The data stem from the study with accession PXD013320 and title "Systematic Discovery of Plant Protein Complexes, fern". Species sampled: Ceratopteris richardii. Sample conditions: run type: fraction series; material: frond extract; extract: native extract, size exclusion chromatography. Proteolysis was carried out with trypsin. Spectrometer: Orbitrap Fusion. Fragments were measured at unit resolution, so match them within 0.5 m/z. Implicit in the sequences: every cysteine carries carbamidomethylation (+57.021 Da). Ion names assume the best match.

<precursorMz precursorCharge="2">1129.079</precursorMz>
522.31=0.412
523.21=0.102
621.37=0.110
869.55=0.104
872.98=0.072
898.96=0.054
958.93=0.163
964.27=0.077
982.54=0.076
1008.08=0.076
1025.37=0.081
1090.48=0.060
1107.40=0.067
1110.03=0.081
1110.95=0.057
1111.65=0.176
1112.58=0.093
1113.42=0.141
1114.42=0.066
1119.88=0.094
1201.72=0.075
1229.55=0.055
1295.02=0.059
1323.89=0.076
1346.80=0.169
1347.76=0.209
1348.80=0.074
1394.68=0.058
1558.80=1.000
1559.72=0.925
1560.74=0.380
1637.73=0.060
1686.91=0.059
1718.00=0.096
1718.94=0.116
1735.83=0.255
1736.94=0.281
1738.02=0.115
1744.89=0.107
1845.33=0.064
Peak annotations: y(4) at 522.31 | y(5) at 621.37 | y(10) at 1112.58 | y(12) at 1346.80 | y(14) at 1558.80 | y(15) at 1686.91 | y(18)^2 at 958.93 | y(19)^2 at 1008.08 | b(17) at 1735.83 | b(17)-18 at 1718.00 | b(17)-17 at 1718.94 | prec-18^2 at 1119.88 | y(4) 13C at 523.21 | y(14) 13C at 1559.72 | b(17) 13C at 1736.94
Suggested sequence: ELVATGKPDSFSGSFLVPSYR
Estimated confidence: near certain, 99%
Mods: none
Formula: C103H157N25O32
Cleavages seen: 8 of 20
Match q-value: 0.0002
Species: Ceratopteris richardii
Neutral mass: 2256.143 Da